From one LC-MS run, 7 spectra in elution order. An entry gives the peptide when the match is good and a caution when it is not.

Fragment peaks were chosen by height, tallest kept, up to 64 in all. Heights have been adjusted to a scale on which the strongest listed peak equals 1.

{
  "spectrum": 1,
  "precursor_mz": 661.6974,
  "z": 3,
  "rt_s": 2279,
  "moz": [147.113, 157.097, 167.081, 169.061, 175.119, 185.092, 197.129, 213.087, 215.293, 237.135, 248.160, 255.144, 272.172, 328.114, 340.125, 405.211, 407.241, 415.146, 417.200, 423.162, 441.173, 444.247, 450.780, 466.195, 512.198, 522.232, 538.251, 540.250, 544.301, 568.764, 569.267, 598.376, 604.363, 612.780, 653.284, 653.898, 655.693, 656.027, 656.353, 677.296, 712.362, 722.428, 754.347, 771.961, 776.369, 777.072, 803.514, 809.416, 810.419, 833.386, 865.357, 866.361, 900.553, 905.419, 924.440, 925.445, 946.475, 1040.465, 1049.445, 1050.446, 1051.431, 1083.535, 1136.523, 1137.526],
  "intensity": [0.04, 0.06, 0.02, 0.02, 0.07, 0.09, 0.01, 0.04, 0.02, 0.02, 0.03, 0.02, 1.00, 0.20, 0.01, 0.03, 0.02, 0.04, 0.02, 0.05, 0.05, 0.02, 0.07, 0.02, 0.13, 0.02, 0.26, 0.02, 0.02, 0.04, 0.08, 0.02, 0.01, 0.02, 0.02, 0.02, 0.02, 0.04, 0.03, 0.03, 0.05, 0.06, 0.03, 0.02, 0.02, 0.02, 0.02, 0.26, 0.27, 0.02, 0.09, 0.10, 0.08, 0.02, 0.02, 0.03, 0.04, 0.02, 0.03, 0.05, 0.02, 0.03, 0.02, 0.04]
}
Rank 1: AN(-nh3)GNTVHVGIHPSKVQITK
P(correct): 0.50
Not ruled out: ANGN(-nh3)TVHVGIHPSKVQITK (prob. 0.25); something else (prob. 0.25)
Same sequence; the site is what is uncertain.
Measured neutral mass: 1982.070 Da
Peak assignments (top candidate): y1 +K at 147.113, y2 +T at 248.160, y8 at 900.553, y8^2 at 450.780, y11^2 +GIH at 604.363, y12^2 +V at 653.898, y13^2 +H at 722.428, y14^2 +V at 771.961, b2 +AN(-nh3) at 169.061, b4 +GN at 340.125, b5 +T at 441.173, b7 +VH at 677.296, b8 +V at 776.369, b9 +G at 833.386, b9^2 at 417.200, b10 +I at 946.475, b11 +H at 1083.535, b5-H2O at 423.162, b6-H2O at 522.232, p-H2O^3 at 655.693, p-NH3^3 at 656.027

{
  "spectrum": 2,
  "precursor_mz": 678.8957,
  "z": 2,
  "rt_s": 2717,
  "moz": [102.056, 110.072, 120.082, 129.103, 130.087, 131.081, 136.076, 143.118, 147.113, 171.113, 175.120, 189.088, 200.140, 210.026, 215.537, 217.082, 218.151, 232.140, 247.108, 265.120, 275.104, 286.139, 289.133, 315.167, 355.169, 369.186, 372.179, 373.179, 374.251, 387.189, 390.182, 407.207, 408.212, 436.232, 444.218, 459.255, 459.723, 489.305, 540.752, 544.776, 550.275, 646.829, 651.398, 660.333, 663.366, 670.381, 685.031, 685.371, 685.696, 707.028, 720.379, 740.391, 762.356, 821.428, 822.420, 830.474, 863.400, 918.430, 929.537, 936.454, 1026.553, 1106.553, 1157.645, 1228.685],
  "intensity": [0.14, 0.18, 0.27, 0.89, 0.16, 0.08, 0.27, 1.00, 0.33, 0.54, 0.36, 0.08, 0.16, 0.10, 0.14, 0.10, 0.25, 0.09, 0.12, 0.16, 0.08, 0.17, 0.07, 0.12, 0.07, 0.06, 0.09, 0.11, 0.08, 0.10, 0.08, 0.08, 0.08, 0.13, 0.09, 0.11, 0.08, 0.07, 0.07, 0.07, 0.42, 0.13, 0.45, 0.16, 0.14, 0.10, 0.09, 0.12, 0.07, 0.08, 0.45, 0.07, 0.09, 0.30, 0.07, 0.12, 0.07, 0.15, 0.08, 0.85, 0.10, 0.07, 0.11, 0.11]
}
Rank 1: KADLVNNLGTIAK
P(correct): 0.90
Chemical formula: C59H105N17O19 | Theoretical neutral mass: 1355.7773 Da | Cleavages seen: 9 of 12 | Measured neutral mass: 1355.777 Da | Termini: one end was not made by the enzyme
Peak assignments: y1 +K at 147.113, y2 +A at 218.151, y5 +GTI at 489.305, y8 +NNL at 830.474, y9 +V at 929.537, y11 +DL at 1157.645, y12 +A at 1228.685, b2 +KA at 200.140, b3 +D at 315.167, b10 at 1026.553, y1-H2O at 129.103, y1-NH3 at 130.087, p-NH3^2 at 670.381

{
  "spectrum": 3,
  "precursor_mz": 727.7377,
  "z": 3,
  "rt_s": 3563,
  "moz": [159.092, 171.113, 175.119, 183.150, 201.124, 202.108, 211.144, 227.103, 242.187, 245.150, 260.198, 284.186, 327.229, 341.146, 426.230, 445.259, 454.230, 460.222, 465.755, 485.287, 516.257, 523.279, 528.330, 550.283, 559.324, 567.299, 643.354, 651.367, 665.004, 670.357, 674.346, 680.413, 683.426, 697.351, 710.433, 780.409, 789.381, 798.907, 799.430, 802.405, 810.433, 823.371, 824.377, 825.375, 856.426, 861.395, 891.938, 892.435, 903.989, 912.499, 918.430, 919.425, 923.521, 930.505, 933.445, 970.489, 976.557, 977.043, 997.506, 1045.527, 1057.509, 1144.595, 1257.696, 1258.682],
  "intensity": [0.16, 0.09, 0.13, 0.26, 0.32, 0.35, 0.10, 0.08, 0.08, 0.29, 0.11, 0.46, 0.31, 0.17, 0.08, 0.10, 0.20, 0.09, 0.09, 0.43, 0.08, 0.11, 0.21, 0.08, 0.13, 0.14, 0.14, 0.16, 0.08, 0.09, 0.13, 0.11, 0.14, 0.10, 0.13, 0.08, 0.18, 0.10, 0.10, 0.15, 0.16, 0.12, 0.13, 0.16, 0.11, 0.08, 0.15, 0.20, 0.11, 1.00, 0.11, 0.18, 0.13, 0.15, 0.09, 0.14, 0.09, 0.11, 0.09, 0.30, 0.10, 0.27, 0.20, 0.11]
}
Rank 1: DLKPENLLLVDKQDNANLK selected as M+1
P(correct): 0.99
Chemical formula: C95H162N26O32 | Theoretical neutral mass: 2179.1848 Da | Cleavages seen: 13 of 18 | Measured neutral mass: 2180.191 Da (M+1 peak)
Peak assignments: y2 +LK at 260.198, y5 +NAN at 559.324, y6 +D at 674.346, y7 +Q at 802.405, y8 +K at 930.505, y8^2 at 465.755, y9 +D at 1045.527, y10 +V at 1144.595, y11 +L at 1257.696, y16^2 at 912.499, y17^2 +K at 976.557, y17^3 at 651.367, b6 at 697.351, b7 +L at 810.433, b8 +L at 923.521, b16^2 at 903.989, y2-H2O at 242.187, a2 at 201.124, internal-PEN at 341.146, internal-PENL at 454.230

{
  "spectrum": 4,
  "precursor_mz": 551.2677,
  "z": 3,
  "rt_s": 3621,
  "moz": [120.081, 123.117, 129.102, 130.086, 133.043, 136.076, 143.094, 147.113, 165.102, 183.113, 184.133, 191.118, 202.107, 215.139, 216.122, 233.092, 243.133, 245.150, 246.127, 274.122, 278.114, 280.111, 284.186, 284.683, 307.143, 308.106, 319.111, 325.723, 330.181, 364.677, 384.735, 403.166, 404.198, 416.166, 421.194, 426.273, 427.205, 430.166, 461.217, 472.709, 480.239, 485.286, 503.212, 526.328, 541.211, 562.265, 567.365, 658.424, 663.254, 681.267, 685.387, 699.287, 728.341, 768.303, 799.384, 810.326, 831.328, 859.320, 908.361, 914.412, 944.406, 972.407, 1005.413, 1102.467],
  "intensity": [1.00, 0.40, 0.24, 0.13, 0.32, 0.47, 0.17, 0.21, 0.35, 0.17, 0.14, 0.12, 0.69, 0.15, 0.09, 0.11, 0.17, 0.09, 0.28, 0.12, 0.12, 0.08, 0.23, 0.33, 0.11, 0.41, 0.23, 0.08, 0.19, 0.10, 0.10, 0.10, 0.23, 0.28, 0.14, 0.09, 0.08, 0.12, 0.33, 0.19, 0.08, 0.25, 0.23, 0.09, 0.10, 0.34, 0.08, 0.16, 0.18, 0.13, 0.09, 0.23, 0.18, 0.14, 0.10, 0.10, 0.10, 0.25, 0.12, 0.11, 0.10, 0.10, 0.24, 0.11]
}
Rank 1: YNFTVIDAPGHRDF
P(correct): 0.60
Not ruled out: something else (prob. 0.40)
Measured neutral mass: 1650.781 Da
Peak assignments: y6 at 728.341, y6^2 at 364.677, y7 +A at 799.384, y8 +D at 914.412, b2 +YN at 278.114, y5-H2O^2 at 307.143, immonium F at 120.081, immonium Y at 136.076

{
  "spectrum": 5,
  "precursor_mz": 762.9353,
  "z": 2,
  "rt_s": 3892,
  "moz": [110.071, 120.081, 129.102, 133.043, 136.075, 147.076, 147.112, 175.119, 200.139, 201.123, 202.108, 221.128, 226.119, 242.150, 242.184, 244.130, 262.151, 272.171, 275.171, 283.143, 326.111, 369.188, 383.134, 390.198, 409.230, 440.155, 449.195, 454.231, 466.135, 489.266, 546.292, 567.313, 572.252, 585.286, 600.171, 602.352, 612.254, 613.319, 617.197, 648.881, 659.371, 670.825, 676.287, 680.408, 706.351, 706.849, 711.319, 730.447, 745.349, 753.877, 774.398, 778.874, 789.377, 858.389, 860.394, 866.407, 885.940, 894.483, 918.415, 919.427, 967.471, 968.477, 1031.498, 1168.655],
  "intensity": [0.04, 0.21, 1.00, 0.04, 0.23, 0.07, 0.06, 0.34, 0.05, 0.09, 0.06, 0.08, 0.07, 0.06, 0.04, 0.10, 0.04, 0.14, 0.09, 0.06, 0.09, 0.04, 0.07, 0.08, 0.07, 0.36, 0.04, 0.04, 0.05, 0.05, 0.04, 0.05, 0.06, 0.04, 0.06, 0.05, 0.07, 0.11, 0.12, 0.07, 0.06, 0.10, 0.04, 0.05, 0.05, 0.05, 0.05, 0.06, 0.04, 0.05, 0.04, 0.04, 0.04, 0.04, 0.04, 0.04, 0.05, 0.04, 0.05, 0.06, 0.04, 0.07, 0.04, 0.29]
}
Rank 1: DLKPENLLLVDKQ
P(correct): 0.85
Not ruled out: something else (prob. 0.15)
Chemical formula: C68H117N17O22 | Theoretical neutral mass: 1523.8559 Da | Cleavages seen: 7 of 12 | Measured neutral mass: 1523.856 Da | Termini: one end was not made by the enzyme
Peak assignments: y1 +Q at 147.076, y2 +K at 275.171, y3 +D at 390.198, y4 +V at 489.266, y5 +L at 602.352, y10 at 1168.655, y11^2 +K at 648.881, a2 at 201.123

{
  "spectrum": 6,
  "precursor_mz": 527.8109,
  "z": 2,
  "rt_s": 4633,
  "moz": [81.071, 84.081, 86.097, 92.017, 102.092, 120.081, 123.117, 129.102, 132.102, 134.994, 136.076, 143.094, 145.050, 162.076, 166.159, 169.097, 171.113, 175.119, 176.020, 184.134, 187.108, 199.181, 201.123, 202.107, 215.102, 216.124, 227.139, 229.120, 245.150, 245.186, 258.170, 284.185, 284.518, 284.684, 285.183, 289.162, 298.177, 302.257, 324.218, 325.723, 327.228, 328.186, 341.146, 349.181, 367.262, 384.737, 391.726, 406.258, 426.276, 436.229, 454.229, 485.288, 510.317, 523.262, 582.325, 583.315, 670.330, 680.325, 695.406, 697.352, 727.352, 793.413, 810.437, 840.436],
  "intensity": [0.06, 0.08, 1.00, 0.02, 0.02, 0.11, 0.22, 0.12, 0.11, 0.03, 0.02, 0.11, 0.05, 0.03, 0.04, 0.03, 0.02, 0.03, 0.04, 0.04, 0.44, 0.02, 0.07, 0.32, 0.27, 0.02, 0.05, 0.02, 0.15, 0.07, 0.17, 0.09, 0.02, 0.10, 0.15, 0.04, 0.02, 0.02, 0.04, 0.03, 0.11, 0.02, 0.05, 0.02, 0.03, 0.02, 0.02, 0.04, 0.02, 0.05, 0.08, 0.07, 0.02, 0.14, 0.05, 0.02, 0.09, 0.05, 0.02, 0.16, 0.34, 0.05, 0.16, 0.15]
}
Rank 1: DLKPENLLL
P(correct): 0.30
Not ruled out: DIKPENILL (prob. 0.15); something else (prob. 0.55)
Leucine and isoleucine cannot be told apart here.
Measured neutral mass: 1053.607 Da
Peak assignments (top candidate): y1 +L at 132.102, y2 +L at 245.186, b2 +DL at 229.120, b5 +KPE at 583.315, b6 +N at 697.352, b6^2 at 349.181, b7 +L at 810.437, b6-NH3 at 680.325, b7-NH3 at 793.413, a2 at 201.123, internal-PEN at 341.146, internal-PENL at 454.229, immonium K-NH3 at 84.081, immonium L/I at 86.097

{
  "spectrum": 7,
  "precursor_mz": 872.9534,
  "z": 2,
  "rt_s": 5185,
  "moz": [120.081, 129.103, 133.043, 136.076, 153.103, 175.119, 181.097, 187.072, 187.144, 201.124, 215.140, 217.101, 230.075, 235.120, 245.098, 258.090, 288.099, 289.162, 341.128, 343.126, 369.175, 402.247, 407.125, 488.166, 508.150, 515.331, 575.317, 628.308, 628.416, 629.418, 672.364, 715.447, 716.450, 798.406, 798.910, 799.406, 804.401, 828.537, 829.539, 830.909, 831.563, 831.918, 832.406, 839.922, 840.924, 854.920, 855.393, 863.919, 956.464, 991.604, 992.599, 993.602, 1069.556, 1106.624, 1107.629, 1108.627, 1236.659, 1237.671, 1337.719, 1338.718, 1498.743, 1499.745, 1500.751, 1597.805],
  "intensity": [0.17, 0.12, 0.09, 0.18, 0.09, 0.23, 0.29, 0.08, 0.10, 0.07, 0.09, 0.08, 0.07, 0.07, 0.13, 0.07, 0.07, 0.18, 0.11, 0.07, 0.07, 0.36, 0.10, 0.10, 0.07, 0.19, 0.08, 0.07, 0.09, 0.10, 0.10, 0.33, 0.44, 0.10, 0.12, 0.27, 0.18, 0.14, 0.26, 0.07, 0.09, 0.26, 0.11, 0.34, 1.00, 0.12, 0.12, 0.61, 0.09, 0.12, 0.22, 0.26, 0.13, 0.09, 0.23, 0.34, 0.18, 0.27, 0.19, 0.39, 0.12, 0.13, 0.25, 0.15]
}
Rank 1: NDEELNKLLGEVTIAS
P(correct): 0.40
Not ruled out: something else (prob. 0.60)
Measured neutral mass: 1743.892 Da
Peak assignments: b2 +ND at 230.075, b4 +EE at 488.166, b8 at 956.464, b9 +L at 1069.556, b11^2 +GE at 628.308

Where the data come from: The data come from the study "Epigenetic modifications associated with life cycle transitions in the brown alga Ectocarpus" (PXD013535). The biological material was derived from Ectocarpus siliculosus. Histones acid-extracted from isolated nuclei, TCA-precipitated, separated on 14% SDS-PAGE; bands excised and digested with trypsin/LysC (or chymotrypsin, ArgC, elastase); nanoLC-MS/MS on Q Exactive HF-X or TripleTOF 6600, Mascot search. Sample conditions: strain: Ec32; material: histones from isolated nuclei; extract: acid-extracted histones, SDS-PAGE gel band, protease digest. The enzyme used for digestion was trypsin. Tandem mass spectra were obtained on Q Exactive HF-X by means of HCD fragmentation.